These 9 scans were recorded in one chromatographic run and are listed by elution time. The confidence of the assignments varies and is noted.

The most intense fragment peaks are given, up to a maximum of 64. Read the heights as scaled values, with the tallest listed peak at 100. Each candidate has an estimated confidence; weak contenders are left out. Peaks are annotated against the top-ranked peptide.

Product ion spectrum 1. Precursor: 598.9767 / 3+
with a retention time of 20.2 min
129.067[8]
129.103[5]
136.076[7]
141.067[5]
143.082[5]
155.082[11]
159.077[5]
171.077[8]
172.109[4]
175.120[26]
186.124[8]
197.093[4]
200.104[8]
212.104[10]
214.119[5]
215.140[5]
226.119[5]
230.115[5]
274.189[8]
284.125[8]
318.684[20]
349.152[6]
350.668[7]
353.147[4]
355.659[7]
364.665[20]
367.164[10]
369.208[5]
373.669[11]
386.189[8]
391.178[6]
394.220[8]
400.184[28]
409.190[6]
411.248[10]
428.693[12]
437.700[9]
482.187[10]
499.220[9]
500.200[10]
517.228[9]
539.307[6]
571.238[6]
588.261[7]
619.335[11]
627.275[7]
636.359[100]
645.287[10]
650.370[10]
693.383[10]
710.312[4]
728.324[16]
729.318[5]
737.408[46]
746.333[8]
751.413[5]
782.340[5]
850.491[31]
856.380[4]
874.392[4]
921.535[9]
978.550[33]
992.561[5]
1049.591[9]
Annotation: no ion series assigned
Ranking: no confident match

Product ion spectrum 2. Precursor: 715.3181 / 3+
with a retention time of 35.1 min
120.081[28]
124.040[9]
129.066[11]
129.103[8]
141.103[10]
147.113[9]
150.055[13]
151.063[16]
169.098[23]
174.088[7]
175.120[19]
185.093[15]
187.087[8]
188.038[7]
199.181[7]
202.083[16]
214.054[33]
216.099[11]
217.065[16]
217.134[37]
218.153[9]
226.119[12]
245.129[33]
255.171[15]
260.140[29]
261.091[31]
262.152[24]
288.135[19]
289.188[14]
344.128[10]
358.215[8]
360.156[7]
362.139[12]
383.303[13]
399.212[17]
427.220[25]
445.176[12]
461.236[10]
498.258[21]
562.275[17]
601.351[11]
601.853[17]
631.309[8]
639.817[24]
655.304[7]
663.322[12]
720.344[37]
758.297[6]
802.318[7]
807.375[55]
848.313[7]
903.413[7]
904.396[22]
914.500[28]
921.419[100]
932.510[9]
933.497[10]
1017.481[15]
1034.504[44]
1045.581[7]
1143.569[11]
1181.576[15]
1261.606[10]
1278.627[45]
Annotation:
y8	921.419
y7	807.375
y11	1278.627
y9	1034.504
PF-28 internal	217.134
y6	720.344
PF internal	245.129
b2	261.091
imm F	120.081
y11^2	639.817
y2	262.152
y8-17	904.396
y1	175.120
y4	562.275
y3	399.212
NS internal	202.083
y10	1181.576
y9-17	1017.481
b4-18	445.176
y5	663.322
b3	362.139
TN internal	216.099
y11-17	1261.606
b3-18	344.128
PFL internal	358.215
y11-17^2	631.309
DPF internal	360.156
b8-18	848.313
y8-18	903.413
NS-28 internal	174.088
Ranking:
- (fo)-TMTTNSSDPFLNSGTYHSR (high)
- T(fo)MTTNSSDPFLNSGTYHSR (very low)

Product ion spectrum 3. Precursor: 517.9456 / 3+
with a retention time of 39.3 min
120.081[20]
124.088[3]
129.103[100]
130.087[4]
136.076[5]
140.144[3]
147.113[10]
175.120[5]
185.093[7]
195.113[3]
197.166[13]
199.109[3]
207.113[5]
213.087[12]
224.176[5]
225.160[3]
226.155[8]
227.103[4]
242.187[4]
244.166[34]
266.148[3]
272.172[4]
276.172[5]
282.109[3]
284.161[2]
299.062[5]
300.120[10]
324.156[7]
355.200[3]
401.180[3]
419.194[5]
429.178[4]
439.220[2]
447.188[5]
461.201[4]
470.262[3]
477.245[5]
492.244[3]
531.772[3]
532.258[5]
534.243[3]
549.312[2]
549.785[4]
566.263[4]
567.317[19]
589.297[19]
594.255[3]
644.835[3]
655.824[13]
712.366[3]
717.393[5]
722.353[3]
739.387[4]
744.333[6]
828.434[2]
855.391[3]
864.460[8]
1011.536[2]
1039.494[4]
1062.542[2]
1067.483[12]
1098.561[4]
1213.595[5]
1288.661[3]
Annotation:
y1-18	129.103
y2	244.166
imm F	120.081
y5	589.297
y11^2	655.824
PDS internal	300.120
y1	147.113
y2-18	226.155
y7	864.460
b2-18	224.176
y6	717.393
y10	1213.595
PDSF internal	447.188
y1-17	130.087
y9	1098.561
b2	242.187
y9^2	549.785
PDS-18 internal	282.109
y12^2	712.366
PDSFFK internal	722.353
y4	492.244
b2-17	225.160
PDSFF internal	594.255
y8	1011.536
Ranking:
- KLPDSFFKPPEPK plus a sodium ion in place of a proton (+21.982 Da), site not determined (high)

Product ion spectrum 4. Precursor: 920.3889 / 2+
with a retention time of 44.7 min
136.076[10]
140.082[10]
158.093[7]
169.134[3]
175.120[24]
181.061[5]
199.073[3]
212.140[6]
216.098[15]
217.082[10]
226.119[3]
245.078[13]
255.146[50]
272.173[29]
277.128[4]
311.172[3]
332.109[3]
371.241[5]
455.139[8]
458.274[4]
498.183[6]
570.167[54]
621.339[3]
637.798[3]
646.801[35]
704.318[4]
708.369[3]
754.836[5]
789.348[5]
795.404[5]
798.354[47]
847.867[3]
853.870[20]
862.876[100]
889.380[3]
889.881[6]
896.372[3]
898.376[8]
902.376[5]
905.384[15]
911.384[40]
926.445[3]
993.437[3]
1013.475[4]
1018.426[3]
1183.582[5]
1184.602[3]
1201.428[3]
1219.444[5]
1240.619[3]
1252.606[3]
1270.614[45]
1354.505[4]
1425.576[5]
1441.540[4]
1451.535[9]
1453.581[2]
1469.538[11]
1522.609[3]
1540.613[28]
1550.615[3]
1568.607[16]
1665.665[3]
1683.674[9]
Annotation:
y16^2	862.876
b5	570.167
y2-17	255.146
y15^2	798.354
y12	1270.614
parent-18^2	911.384
y2	272.173
a15	1540.613
y1	175.120
y16-18^2	853.870
b15	1568.607
b2	245.078
b14	1469.538
a2	217.082
imm Y	136.076
b14-18	1451.535
ESTD(na) internal	455.139
y1-17	158.093
y11	1183.582
y3	371.241
y7	795.404
y14^2	754.836
y15-18^2	789.348
b12	1219.444
a14	1441.540
y4	458.274
y13^2	704.318
y9	1013.475
y12-18	1252.606
b16	1665.665
y8	926.445
y5	621.339
b12-18	1201.428
b3	332.109
y6	708.369
Ranking:
- DESTDSGLSMSSYSVPR with a sodium ion in place of a proton (+21.982 Da); the site is not settled (high)

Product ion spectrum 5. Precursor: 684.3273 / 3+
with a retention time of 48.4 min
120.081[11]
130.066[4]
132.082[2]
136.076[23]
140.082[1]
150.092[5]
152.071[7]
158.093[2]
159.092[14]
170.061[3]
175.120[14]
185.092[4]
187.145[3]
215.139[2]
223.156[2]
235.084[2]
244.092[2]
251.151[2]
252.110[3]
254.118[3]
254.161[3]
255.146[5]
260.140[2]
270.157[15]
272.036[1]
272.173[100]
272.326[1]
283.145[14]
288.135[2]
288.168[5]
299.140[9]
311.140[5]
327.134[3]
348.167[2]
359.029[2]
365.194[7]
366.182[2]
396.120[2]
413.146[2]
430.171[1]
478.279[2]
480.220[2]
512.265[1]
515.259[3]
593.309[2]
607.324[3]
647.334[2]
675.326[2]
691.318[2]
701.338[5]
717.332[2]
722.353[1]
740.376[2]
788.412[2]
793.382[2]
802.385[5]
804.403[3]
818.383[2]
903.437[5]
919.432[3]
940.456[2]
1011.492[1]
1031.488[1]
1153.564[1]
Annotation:
y2	272.173
imm Y	136.076
y1	175.120
imm W	159.092
a2	283.145
imm F	120.081
LNH internal	365.194
y2-17	255.146
b2	311.140
b7	903.437
NH internal	252.110
y4	515.259
y2-18	254.161
y7	919.432
b5	675.326
y1-17	158.093
y6	818.383
DQ internal	244.092
HI-28 internal	223.156
a5	647.334
y5	717.332
NHID internal	480.220
b6	788.412
HI internal	251.151
LNHI internal	478.279
FLNH internal	512.265
b8	1031.488
Ranking:
- YFLNHIDQTTTW(ox)QDPR (low)
- YFLNH(ox)IDQTTTWQDPR (very low)

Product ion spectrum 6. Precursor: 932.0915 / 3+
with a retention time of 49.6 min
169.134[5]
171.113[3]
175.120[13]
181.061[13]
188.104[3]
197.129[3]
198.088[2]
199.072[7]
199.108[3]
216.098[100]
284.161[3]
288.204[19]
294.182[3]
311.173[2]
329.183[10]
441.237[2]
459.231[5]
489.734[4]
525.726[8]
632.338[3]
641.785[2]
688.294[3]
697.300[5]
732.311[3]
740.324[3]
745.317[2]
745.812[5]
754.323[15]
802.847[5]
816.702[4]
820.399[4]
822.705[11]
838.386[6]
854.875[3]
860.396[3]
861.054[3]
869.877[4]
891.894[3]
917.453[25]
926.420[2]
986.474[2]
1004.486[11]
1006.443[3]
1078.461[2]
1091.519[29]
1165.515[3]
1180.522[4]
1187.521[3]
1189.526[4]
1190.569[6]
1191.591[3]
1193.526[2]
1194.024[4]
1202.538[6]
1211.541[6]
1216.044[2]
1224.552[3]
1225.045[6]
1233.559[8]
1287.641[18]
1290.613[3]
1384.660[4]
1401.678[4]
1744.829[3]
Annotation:
b2	216.098
y10	1091.519
y8	917.453
y2	288.204
y12	1287.641
y1	175.120
y9	1004.486
y23^3	822.705
b3	329.183
y23^2	1233.559
b2-17	199.072
y23-17^2	1225.045
PV-28 internal	169.134
y8^2	459.231
y7	820.399
y13-17	1384.660
y13	1401.678
a2	188.104
y24^3	860.396
PT internal	199.108
y5	632.338
y23-18^2	1224.552
PV internal	197.129
PVS internal	284.161
y17	1744.829
PT-28 internal	171.113
b2-18	198.088
parent-17^3	926.420
y9-18	986.474
PTLE internal	441.237
b3-18	311.173
Ranking:
- SQLPTLEQDGGTQNPVSSPGMSQELR with a calcium ion in place of two protons (+37.947 Da) (unlocalised) (high)

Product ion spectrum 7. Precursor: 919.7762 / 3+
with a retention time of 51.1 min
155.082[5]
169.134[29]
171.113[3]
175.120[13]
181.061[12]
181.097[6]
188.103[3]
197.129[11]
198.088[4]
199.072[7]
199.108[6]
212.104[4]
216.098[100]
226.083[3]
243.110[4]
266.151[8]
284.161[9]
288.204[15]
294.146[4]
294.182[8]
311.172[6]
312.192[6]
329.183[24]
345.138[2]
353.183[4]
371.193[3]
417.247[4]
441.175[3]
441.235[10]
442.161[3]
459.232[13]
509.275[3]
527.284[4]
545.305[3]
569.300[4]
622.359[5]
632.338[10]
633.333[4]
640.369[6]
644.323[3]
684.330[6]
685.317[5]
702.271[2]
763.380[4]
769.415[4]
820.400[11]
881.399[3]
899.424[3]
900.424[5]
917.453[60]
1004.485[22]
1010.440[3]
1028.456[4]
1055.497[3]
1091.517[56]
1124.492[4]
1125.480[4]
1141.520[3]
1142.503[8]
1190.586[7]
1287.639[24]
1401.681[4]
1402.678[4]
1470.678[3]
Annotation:
b2	216.098
y8	917.453
y10	1091.517
PV-28 internal	169.134
y12	1287.639
b3	329.183
y9	1004.485
y2	288.204
y8^2	459.232
y1	175.120
y7	820.400
PV internal	197.129
PTLE internal	441.235
y5	632.338
PVS internal	284.161
PVS-18 internal	266.151
LPT-18 internal	294.182
y11	1190.586
b2-17	199.072
b3-18	311.172
b6	640.369
PT-18 internal	181.097
PT internal	199.108
LPT internal	312.192
y8-17	900.424
PG internal	155.082
b6-18	622.359
b2-18	198.088
y6	763.380
LEQ-18 internal	353.183
b7	769.415
y13	1402.678
y3	417.247
b5	527.284
LEQ internal	371.193
PT-28 internal	171.113
y4	545.305
b14	1470.678
b5-18	509.275
y12^2	644.323
a2	188.103
TQN(deam) internal	345.138
Ranking:
- SQLPTLEQDGGTQN(deam)PVSSPGMSQELR (low)
- SQLPTLEQDGGTQ(deam)NPVSSPGMSQELR (very low)
- SQLPTLEQ(deam)DGGTQNPVSSPGMSQELR (very low)

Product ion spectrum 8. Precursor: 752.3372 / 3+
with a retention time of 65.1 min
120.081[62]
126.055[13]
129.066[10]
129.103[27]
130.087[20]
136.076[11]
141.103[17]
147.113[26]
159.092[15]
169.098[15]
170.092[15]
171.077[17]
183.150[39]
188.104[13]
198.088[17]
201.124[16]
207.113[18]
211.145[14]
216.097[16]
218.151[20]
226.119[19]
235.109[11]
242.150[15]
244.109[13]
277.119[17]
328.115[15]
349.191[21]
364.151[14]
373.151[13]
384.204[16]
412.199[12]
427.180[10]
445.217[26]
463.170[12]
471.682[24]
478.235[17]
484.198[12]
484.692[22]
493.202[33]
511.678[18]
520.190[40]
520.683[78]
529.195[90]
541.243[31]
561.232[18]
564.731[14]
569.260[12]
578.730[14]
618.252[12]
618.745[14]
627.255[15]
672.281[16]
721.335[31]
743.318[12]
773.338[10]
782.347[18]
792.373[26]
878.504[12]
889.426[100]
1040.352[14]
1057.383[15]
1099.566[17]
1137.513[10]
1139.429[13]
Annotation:
y8	889.426
imm F	120.081
y6	721.335
PAGWE internal	541.243
y1-18	129.103
y1	147.113
y7	792.373
y8^2	445.217
y3	349.191
y2	218.151
y1-17	130.087
PAG internal	226.119
y14^2	782.347
b5-18	561.232
y10	1099.566
b2-18	198.088
y4	478.235
PAGWEM internal	672.281
y2-17	201.124
b2	216.097
imm W	159.092
b9	1057.383
b9-17	1040.352
SFE internal	364.151
GWE internal	373.151
b10-17	1139.429
a2	188.104
PAGW internal	412.199
y14-18^2	773.338
Ranking:
- QSSFEIPDDVPLPAGWEMAK + a calcium ion in place of two protons (+37.947 Da) (site open) (high)

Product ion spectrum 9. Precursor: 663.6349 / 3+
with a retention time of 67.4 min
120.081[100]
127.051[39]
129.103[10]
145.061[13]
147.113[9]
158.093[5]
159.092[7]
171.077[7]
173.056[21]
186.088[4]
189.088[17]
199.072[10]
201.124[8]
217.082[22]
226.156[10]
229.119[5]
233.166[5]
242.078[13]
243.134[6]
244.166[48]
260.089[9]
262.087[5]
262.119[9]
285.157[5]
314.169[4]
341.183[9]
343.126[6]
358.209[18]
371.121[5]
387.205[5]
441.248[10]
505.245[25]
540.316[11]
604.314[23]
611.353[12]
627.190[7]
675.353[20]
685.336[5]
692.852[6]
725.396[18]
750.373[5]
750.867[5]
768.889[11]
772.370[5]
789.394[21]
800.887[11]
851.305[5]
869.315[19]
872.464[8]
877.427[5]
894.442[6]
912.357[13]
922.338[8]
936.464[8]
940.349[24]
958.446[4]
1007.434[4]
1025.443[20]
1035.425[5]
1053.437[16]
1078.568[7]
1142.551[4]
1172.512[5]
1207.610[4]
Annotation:
imm F	120.081
y2	244.166
y4	505.245
b9	940.349
y5	604.314
SE internal	217.082
y7	789.394
b2	173.056
a10	1025.443
y6	675.353
b8	869.315
y7-64	725.396
y3	358.209
SE-28 internal	189.088
b10	1053.437
b3-18	242.078
a2	145.061
a9	912.357
y6-64	611.353
y14^2	800.887
y14-64^2	768.889
y5-64	540.316
y4-64	441.248
SE-18 internal	199.072
y2-18	226.156
y1-18	129.103
FN internal	262.119
y1	147.113
b3	260.089
y3-17	341.183
y8-64	872.464
y8	936.464
b9-18	922.338
b6	627.190
LE internal	243.134
b8-18	851.305
b10-18	1035.425
M(ox)N internal	262.087
b4-18	371.121
y7-17	772.370
NA-28 internal	158.093
NAV internal	285.157
NA internal	186.088
LEA internal	314.169
Ranking:
- GDSETDLEALFNAVM(ox)NPK with a sodium ion in place of a proton (+21.982 Da); the site is not settled (high)

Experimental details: Origin (species): Homo sapiens. Sample conditions: strain: HEK293T; material: cells; genotype: Flag-YAP with HA-TAK1 kinase-dead overexpression; extract: anti-Flag immunoprecipitate (YAP). Enzymatic digestion was performed using trypsin. Acquired on LTQ Orbitrap Elite with HCD.